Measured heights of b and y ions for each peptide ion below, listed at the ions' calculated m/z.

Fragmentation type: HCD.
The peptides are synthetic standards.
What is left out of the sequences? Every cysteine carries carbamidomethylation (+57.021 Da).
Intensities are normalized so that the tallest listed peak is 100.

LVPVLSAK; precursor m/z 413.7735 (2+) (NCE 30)
(147.113, 12) y1
(213.160, 20) b2
(218.150, 5) y2
(305.182, 20) y3
(307.697, 87) y6²⁺
(310.213, 9) b3
(418.266, 40) y4
(517.334, 20) y5
(614.387, 100) y6
(713.456, 2) y7

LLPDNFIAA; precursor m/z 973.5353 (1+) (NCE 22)
(535.287, 2) y5
(553.298, 3) b5
(700.366, 38) b6
(747.367, 100) y7
(813.451, 51) b7
(860.451, 2) y8
(884.488, 26) b8

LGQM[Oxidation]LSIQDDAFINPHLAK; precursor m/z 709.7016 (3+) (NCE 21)
(147.113, 10) y1
(171.113, 6) b2
(218.150, 19) y2
(283.176, 5) y5²⁺
(299.171, 21) b3
(331.234, 12) y3
(340.198, 7) y6²⁺
(396.740, 21) y7²⁺
(446.207, 27) b4
(468.293, 9) y4
(470.274, 33) y8²⁺
(505.793, 21) y9²⁺
(559.291, 57) b5
(563.306, 11) y10²⁺
(565.346, 59) y5
(620.820, 19) y11²⁺
(646.323, 22) b6
(679.389, 96) y6
(684.849, 38) y12²⁺
(741.391, 38) y13²⁺
(759.407, 22) b7
(784.907, 100) y14²⁺
(792.473, 87) y7
(841.449, 52) y15²⁺
(887.466, 12) b8
(898.935, 14) b16²⁺
(914.967, 65) y16²⁺
(939.541, 58) y8
(955.477, 19) b17²⁺
(978.996, 6) y17²⁺
(990.996, 12) b18²⁺
(1002.492, 7) b9
(1007.507, 21) y18²⁺
(1010.578, 16) y9
(1117.519, 18) b10
(1125.605, 11) y10
(1188.557, 49) b11
(1240.632, 15) y11
(1335.625, 28) b12
(1368.691, 2) y12
(1562.752, 3) b14

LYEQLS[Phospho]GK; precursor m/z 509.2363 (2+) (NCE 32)
(147.113, 21) y1
(204.134, 24) y2
(277.155, 100) b2
(371.133, 36) y3
(406.197, 11) b3
(484.217, 10) y4
(612.275, 8) y5
(741.318, 55) y6
(904.381, 45) y7

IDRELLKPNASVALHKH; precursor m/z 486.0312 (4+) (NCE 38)
(156.077, 100) y1
(211.119, 12) y3²⁺
(257.635, 2) b4²⁺
(267.661, 6) y4²⁺
(284.172, 26) y2
(303.180, 7) y5²⁺
(314.177, 1) b5²⁺
(352.714, 2) y6²⁺
(358.533, 8) y10³⁺
(385.219, 13) b3
(396.230, 3) y7²⁺
(401.232, 1) y11³⁺
(413.235, 2) b11³⁺
(421.231, 30) y3
(431.748, 4) y8²⁺
(434.766, 1) b7²⁺
(483.293, 4) b8²⁺
(488.770, 5) y9²⁺
(514.262, 18) b4
(534.315, 13) y4
(537.296, 9) y10²⁺
(553.318, 3) b15³⁺
(575.833, 8) b10²⁺
(601.344, 2) y11²⁺
(605.352, 20) y5
(619.349, 8) b11²⁺
(627.346, 35) b5
(668.883, 3) b12²⁺
(704.420, 6) y6
(714.428, 2) y13²⁺
(740.430, 46) b6
(791.452, 7) y7
(862.489, 4) y8
(868.525, 25) b7
(976.532, 3) y9

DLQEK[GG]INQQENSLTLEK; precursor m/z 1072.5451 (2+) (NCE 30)
(147.113, 16) y1
(229.118, 22) b2
(276.155, 33) y2
(357.177, 34) b3
(389.239, 42) y3
(486.219, 41) b4
(490.287, 67) y4
(595.307, 8) y10²⁺
(603.371, 16) y5
(690.403, 28) y6
(728.357, 36) b5
(804.446, 32) y7
(829.939, 13) y13²⁺
(841.441, 33) b6
(894.460, 12) y14²⁺
(933.489, 42) y8
(955.484, 9) b7
(958.490, 8) y15²⁺
(999.492, 3) b16²⁺
(1015.032, 4) y16²⁺
(1061.547, 38) y9
(1083.543, 8) b8
(1189.606, 24) y10
(1211.601, 4) b9
(1303.649, 100) y11
(1340.644, 4) b10
(1416.733, 48) y12
(1658.871, 8) y13
(1787.913, 5) y14